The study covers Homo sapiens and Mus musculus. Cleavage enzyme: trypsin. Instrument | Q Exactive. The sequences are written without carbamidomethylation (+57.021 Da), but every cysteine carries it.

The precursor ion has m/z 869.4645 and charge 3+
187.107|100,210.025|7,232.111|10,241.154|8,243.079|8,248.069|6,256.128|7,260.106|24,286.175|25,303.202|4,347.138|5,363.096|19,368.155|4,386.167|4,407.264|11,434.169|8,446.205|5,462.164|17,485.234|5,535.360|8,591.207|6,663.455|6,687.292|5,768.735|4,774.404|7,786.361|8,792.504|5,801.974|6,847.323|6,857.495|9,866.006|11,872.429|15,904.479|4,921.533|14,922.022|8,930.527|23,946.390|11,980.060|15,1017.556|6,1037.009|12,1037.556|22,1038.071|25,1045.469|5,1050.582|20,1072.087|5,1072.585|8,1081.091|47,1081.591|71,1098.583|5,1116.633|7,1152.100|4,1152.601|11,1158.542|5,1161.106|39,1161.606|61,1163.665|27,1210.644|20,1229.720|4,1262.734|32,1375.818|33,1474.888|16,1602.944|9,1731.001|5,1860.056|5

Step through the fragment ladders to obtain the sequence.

Precursor m/z 869.4645, charge 3+, neutral mass 2605.372 Da.

Start at 19.018 (water plus a proton) and follow the y series from the C-terminus:
y? 407.264: +388.246 = a stretch of undetermined residues
y? 535.360: +128.096 = K
y? 663.455: +128.095 = K
y? 792.504: +129.049 = E
y? 921.533: +129.029 = E
y? 1050.582: +129.049 = E
y? 1163.665: +113.083 = L/I
y? 1262.734: +99.069 = V
y? 1375.818: +113.084 = L/I
y? 1474.888: +99.070 = V
y? 1602.944: +128.056 = Q
y? 1731.001: +128.057 = Q
y? 1860.056: +129.055 = E
From the last y ion up to MH+: 746.32 = a stretch of undetermined residues

b ladder, read from the N-terminal end, beginning with a proton (1.007):
b2 187.107: +186.100 = perhaps S + V (order unknown)
b3 286.175: +99.068 = V
b4 446.205: +160.030 = C(+57.02)

Joining the ladders at b 446.205 and y 1860.056: 301.13 = perhaps D + W (order unknown)

Partial sequence: [gap 186.100]VC[gap 301.13]EQQVLVLEEEKK[gap 388.246]. Mass does not tell L from I, so L stands for either.

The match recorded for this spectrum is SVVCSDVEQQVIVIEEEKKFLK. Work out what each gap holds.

186.100 = SV (calculated 186.100)
301.13 = SDV (calculated 301.127)
388.246 = FLK (calculated 388.247)
The peptide's calculated mass is 2605.367 Da.

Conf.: 99%
Peak identities:
b2 187.107
internal-VC-CO 232.111
internal-CS 248.069
internal-VC 260.106
b3 286.175
internal-VCS 347.138
internal-CSD 363.096
internal-EQQ-H2O 368.155
internal-EQQ 386.167
y3 407.264
b4 446.205
internal-VCSD 462.164
internal-VEQQ 485.234
y4 535.360
y5 663.455
y19³⁺ 774.404
y6 792.504
y13²⁺ 801.974
y14-NH3²⁺ 857.495
y14²⁺ 866.006
y7 921.533
y15²⁺ 930.527
y16²⁺ 980.060
y8 1050.582
y18-H2O²⁺ 1072.087
y18-NH3²⁺ 1072.585
y18²⁺ 1081.091
y18²⁺+i 1081.591
y19-H2O²⁺ 1152.100
y19-NH3²⁺ 1152.601
y19²⁺ 1161.106
y19²⁺+i 1161.606
y9 1163.665
y20²⁺ 1210.644
y10 1262.734
y11 1375.818
y12 1474.888
y13 1602.944
y14 1731.001
y15 1860.056